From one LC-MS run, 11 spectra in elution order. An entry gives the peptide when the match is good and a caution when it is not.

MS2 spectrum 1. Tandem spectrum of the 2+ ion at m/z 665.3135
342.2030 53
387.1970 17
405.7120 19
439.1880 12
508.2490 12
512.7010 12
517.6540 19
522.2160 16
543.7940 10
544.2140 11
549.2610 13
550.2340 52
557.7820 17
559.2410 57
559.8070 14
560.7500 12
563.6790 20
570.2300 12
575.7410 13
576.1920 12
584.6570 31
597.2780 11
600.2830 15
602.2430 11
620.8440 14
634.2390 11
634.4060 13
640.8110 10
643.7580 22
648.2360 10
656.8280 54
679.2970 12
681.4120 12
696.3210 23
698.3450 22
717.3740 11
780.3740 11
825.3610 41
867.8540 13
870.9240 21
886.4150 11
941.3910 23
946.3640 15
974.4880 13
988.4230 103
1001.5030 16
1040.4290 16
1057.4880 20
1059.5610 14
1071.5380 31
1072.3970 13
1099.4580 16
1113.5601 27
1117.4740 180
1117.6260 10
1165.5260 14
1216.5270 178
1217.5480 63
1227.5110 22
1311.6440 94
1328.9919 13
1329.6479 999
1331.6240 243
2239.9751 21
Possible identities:
1. IVEYEKEM[Dioxidation]EK	0.85
Mods: dioxidation on M8
Matched intensity: 25%
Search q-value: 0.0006
Taxon: Homo sapiens
Fragment matches: 439.1880 y3, 696.3210 y5, 825.3610 y6, 988.4230 y7, 1117.4740 y8, 559.2410 y8^2, 1216.5270 y9, 342.2030 b3, 679.2970 y5-NH3, 1099.4580 y8-H2O, 550.2340 y8-H2O^2, 1165.5260 b9-H2O

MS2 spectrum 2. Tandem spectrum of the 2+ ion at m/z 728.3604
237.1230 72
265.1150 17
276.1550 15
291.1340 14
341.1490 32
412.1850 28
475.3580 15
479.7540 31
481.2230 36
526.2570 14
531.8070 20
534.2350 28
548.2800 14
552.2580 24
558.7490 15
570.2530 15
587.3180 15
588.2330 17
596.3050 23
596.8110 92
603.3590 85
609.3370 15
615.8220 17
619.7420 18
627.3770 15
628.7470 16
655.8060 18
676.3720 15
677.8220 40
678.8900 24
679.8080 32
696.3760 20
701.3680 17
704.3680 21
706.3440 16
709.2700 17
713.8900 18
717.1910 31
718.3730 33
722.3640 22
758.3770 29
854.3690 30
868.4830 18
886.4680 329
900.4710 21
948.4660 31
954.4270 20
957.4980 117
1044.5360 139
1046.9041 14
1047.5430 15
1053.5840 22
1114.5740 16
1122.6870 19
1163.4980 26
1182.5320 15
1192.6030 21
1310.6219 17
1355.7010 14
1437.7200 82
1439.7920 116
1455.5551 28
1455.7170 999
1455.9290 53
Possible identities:
1. TYFSAPAN[Deamidated]GRDKK	0.95
Mods: deamidation on N8
Matched intensity: 59%
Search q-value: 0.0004
Taxon: Homo sapiens
Fragment matches: 603.3590 y5, 718.3730 y6, 886.4680 y8, 957.4980 y9, 1044.5360 y10, 596.3050 y11^2, 265.1150 b2, 412.1850 b3, 570.2530 b5, 1163.4980 b11-H2O, 237.1230 a2, 1455.7170 p

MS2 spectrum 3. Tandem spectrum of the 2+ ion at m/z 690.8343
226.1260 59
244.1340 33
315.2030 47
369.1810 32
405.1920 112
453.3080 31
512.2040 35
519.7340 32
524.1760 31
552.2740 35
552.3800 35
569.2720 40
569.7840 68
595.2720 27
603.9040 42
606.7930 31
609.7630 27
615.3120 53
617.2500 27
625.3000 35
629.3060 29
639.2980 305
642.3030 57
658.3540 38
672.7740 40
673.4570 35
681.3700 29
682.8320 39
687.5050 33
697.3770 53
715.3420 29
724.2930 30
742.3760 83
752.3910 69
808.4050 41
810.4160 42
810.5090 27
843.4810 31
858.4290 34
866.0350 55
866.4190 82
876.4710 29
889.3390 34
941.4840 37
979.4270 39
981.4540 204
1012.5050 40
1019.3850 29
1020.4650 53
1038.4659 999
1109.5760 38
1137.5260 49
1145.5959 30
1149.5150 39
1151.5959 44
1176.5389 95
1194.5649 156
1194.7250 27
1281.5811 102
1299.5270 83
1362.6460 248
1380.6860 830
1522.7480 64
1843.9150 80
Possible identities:
1. VSGVGN[Deamidated]NISFEEK	0.98
Mods: deamidation on N6
Matched intensity: 46%
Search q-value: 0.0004
Taxon: Homo sapiens
Fragment matches: 405.1920 y3, 552.2740 y4, 639.2980 y5, 752.3910 y6, 866.4190 y7, 981.4540 y8, 1038.4659 y9, 519.7340 y9^2, 1137.5260 y10, 569.2720 y10^2, 1194.5649 y11, 1281.5811 y12, 244.1340 b3, 742.3760 b8, 1020.4650 y9-H2O, 1176.5389 y11-H2O

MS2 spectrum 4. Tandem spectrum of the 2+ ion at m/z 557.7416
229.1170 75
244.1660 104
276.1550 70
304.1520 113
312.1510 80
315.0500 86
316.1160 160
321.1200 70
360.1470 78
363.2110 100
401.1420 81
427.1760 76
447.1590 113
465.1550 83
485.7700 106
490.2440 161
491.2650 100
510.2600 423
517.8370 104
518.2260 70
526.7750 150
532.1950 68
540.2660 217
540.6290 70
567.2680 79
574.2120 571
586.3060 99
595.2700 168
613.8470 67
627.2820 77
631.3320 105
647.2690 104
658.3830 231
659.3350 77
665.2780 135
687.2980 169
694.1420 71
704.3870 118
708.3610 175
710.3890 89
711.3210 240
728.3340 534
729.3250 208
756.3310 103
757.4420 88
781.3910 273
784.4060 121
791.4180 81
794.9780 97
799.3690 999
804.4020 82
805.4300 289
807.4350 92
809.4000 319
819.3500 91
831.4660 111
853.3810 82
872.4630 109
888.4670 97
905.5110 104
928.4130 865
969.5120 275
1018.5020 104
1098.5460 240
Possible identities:
1. DAEAW[Dioxidation]FTSR	0.90
Mods: dioxidation on W5
Matched intensity: 28%
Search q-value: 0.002
Taxon: Homo sapiens
Fragment matches: 510.2600 y4, 728.3340 y5, 799.3690 y6, 928.4130 y7, 316.1160 b3

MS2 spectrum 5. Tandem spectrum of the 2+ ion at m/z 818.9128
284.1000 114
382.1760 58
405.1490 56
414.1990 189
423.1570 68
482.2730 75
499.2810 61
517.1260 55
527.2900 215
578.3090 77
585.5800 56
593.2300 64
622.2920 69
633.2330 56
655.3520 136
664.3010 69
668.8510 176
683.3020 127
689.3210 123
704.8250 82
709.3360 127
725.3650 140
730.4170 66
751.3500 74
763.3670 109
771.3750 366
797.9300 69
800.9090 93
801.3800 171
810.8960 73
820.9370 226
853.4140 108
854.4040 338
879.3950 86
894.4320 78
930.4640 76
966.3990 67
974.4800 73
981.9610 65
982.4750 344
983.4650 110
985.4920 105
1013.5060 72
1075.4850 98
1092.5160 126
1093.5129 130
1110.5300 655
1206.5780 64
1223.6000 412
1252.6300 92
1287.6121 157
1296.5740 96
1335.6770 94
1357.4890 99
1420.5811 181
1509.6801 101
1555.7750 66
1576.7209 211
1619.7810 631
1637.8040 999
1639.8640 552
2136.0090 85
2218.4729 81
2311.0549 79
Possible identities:
1. WNLLQQQ[Deamidated]TTTTSSK	0.85
2. WNLLQQ[Deamidated]QTTTTSSK	0.15
Localization is not certain.
Mods: deamidation on Q7
Matched intensity: 30%
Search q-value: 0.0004
Taxon: Homo sapiens
Fragment matches for the first candidate: 725.3650 y7, 854.4040 y8, 982.4750 y9, 1110.5300 y10, 1223.6000 y11, 668.8510 y12^2, 527.2900 b4, 655.3520 b5, 1013.5060 b8, 1092.5160 y10-H2O, 1093.5129 y10-NH3, 1206.5780 y11-NH3, 284.1000 b2-NH3, 894.4320 b7-H2O

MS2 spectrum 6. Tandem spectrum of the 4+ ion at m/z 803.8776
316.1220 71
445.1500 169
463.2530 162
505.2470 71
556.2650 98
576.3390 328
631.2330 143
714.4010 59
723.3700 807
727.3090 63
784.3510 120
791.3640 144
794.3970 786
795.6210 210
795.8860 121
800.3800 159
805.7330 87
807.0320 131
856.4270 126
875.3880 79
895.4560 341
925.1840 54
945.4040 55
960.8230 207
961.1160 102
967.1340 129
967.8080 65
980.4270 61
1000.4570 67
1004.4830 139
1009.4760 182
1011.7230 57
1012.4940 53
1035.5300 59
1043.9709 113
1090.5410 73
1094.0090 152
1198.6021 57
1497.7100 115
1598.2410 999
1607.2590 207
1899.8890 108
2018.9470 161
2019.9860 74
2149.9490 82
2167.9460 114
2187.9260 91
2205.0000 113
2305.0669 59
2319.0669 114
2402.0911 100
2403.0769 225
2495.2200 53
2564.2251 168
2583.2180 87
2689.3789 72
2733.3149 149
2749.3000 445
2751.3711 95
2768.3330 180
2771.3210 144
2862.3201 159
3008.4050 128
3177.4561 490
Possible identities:
1. DAEEWFHTKSAELN[Deamidated]KEVSTNTAM[Oxidation]IQTSK	0.50
2. DAEEWFHTKSAELNKEVSTNTAM[Oxidation]IQTSK with an M+1 precursor	0.15
3. DAEEWFHTKSAELNKEVSTN[Deamidated]TAM[Oxidation]IQTSK	0.05
Fragment matches for the first candidate: 463.2530 y4, 576.3390 y5, 723.3700 y6, 794.3970 y7, 895.4560 y8, 505.2470 y9^2, 2768.3330 y24, 1009.4760 y26^3, 445.1500 b4, 631.2330 b5, 807.0320 b21^3, 1090.5410 y20-NH3^2, 2564.2251 y23-H2O, 2751.3711 y24-NH3, 3008.4050 y26-H2O, 1094.0090 b19-NH3^2, 2402.0911 b21-NH3, 2403.0769 b21-NH3 M+1

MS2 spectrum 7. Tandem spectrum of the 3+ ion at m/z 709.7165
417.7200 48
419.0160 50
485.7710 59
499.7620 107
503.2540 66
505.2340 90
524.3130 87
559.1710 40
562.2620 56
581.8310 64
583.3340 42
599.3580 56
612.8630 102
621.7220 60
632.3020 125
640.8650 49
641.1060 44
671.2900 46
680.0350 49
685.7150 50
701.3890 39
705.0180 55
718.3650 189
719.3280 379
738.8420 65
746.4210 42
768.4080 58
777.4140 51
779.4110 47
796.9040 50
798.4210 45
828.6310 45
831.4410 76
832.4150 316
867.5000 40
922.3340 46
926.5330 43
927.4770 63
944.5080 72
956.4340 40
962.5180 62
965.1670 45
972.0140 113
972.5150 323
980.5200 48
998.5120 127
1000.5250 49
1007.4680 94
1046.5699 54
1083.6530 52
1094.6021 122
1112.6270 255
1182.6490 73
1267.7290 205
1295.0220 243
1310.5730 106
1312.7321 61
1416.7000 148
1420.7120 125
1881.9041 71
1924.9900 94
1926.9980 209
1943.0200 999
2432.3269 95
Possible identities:
1. ALPGQLKPFETLLSQ[Deamidated]NQGGK	0.70
2. ALPGQLKPFETLLSQN[Deamidated]QGGK	0.10
Localization is not certain.
Taxon: Homo sapiens
Fragment matches for the first candidate: 503.2540 y5, 632.3020 y6, 719.3280 y7, 832.4150 y8, 1943.0200 y18, 972.0140 y18^2, 1182.6490 b11, 962.5180 b18^2, 927.4770 y9-H2O, 1924.9900 y18-H2O, 701.3890 internal PFETLL

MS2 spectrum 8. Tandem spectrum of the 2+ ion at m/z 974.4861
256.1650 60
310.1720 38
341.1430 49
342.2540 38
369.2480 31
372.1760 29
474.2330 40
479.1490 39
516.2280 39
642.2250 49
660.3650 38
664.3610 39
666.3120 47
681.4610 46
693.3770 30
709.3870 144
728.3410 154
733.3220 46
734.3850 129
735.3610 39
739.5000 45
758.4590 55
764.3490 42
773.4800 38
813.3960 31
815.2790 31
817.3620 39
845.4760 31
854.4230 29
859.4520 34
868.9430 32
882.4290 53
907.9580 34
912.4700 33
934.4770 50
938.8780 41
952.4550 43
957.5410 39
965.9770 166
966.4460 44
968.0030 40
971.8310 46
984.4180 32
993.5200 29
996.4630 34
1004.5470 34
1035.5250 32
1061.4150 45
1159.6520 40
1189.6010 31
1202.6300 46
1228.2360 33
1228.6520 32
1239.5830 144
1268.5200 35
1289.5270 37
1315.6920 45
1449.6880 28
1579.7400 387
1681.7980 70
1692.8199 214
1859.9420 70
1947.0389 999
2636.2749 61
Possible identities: unassigned

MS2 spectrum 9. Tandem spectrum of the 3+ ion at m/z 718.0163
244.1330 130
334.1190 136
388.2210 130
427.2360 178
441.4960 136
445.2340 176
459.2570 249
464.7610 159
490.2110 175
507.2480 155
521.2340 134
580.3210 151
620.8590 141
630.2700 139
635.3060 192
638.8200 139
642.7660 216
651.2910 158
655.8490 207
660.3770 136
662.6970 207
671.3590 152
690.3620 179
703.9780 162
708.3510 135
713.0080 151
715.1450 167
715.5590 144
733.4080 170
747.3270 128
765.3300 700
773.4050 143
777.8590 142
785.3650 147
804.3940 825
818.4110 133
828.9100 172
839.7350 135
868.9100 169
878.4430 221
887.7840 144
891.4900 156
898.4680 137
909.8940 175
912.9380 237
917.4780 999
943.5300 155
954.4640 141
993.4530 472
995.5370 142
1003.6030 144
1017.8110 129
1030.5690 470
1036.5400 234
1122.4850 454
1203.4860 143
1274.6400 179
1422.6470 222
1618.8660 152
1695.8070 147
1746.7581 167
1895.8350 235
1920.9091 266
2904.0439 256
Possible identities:
1. RLDFTGNLIEDIEDGT[Dehydrated]FSK	0.10
2. RLDFTGNLIEDIED[Dehydrated]GTFSK	0.10
3. RLDFTGNLIEDIEDGTFS[Dehydrated]K	0.10
4. RLDFTGNLIEDIE[Dehydrated]DGTFSK	0.05
Localization is not certain.
Fragment matches for the first candidate: 765.3300 y7, 993.4530 y9, 1122.4850 y10, 690.3620 b6, 804.3940 b7, 917.4780 b8, 1030.5690 b9, 1274.6400 b11, 747.3270 y7-H2O

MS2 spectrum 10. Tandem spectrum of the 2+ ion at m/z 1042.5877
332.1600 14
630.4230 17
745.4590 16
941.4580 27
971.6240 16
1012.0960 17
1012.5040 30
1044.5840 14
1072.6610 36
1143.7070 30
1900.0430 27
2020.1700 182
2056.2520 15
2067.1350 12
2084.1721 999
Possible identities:
1. AIM[Oxidation]VKGVD[Dehydrated]EATIIDILTKR	0.25
2. AIM[Oxidation]VKGVDE[Dehydrated]ATIIDILTKR	0.15
Localization is not certain.
Fragment matches for the first candidate: 630.4230 y5, 745.4590 y6, 971.6240 y8, 1072.6610 y9, 1143.7070 y10, 1900.0430 y17, 332.1600 b3, 941.4580 b9, 1012.5040 b10, 2084.1721 p

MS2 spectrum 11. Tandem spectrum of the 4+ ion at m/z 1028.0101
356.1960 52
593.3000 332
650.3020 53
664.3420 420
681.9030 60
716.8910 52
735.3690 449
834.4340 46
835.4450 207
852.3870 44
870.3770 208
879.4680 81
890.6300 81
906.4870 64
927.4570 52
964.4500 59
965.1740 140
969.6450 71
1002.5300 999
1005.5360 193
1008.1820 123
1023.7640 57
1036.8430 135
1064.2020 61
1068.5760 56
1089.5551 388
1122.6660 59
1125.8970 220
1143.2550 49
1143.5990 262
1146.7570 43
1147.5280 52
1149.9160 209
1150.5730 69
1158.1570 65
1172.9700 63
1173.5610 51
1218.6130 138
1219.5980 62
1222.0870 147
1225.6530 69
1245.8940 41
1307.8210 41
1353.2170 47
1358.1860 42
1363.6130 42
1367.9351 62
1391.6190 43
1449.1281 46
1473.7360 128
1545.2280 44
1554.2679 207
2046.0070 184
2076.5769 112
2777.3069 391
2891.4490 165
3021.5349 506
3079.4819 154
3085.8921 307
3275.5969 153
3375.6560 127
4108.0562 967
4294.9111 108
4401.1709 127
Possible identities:
1. LPEEWSQW[Oxidation]LGGSSWPGYVRPLPPAAIESPAVAAPAYSR	0.25
2. LPEEWSQWLGGSSW[Oxidation]PGYVRPLPPAAIESPAVAAPAYSR	0.05
Localization is not certain.
Fragment matches for the first candidate: 593.3000 y5, 664.3420 y6, 735.3690 y7, 834.4340 y8, 1002.5300 y10, 1089.5551 y11, 1218.6130 y12, 1473.7360 y15, 1225.6530 y24^2, 879.4680 y25^3, 870.3770 b7, 2891.4490 b26, 1554.2679 b28^2, 3275.5969 b30, 1353.2170 y26-H2O^2, 852.3870 b7-H2O, 1545.2280 b28-H2O^2, 1023.7640 p-NH3^4

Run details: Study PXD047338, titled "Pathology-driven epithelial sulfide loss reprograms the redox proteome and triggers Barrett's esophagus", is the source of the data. The sample originates from Homo sapiens. Biopsies lysed in HEN buffer with NBF-Cl; persulfidated proteins enriched (dimedone-based switch) or total proteome after methanol/chloroform precipitation; trypsin digestion, HLB desalting; nanoLC C18 gradient, timsTOF Pro 2 PASEF DDA; PEAKS Online. Sample details: material: esophageal biopsy. The proteins had been digested by trypsin. Source instrument: timsTOF Pro 2.